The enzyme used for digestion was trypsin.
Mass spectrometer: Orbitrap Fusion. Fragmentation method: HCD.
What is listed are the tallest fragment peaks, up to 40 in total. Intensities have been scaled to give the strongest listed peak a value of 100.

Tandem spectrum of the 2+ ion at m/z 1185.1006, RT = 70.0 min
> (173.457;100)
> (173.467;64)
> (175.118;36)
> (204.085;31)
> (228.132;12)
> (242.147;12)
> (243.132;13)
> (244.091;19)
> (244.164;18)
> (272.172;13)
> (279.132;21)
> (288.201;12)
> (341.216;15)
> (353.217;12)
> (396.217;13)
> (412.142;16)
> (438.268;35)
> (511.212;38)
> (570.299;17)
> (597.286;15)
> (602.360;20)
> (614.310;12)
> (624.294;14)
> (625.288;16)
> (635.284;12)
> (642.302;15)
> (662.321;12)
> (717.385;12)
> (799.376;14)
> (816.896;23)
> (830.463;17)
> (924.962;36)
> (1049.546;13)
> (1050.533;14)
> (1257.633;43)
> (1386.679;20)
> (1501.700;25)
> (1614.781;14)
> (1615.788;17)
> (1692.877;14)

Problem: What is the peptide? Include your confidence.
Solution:
  EEGNVILLDEPTNDIDVNTLR | very high

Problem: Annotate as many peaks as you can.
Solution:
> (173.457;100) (?)
> (173.467;64) (?)
> (175.118;36) (y1)
> (204.085;31) (?)
> (228.132;12) (?)
> (242.147;12) (?)
> (243.132;13) (?)
> (244.091;19) (?)
> (244.164;18) (?)
> (272.172;13) (?)
> (279.132;21) (?)
> (288.201;12) (y2)
> (341.216;15) (?)
> (353.217;12) (?)
> (396.217;13) (?)
> (412.142;16) (b4-H2O)
> (438.268;35) (?)
> (511.212;38) (b5-H2O)
> (570.299;17) (?)
> (597.286;15) (?)
> (602.360;20) (y5)
> (614.310;12) (a6)
> (624.294;14) (b6-H2O)
> (625.288;16) (?)
> (635.284;12) (?)
> (642.302;15) (b6)
> (662.321;12) (?)
> (717.385;12) (y6)
> (799.376;14) (y14-NH3²⁺)
> (816.896;23) (?)
> (830.463;17) (y7)
> (924.962;36) (?)
> (1049.546;13) (?)
> (1050.533;14) (?)
> (1257.633;43) (y11)
> (1386.679;20) (y12)
> (1501.700;25) (y13)
> (1614.781;14) (y14)
> (1615.788;17) (y14+i)
> (1692.877;14) (?)

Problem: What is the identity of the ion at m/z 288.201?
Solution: The signal at m/z 288.201 is annotated y2: the last 2 residues (LR), charge 1+.

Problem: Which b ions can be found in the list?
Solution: b6.

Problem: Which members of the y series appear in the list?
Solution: y1, y2, y5, y6, y7, y11, y12, y13 and y14.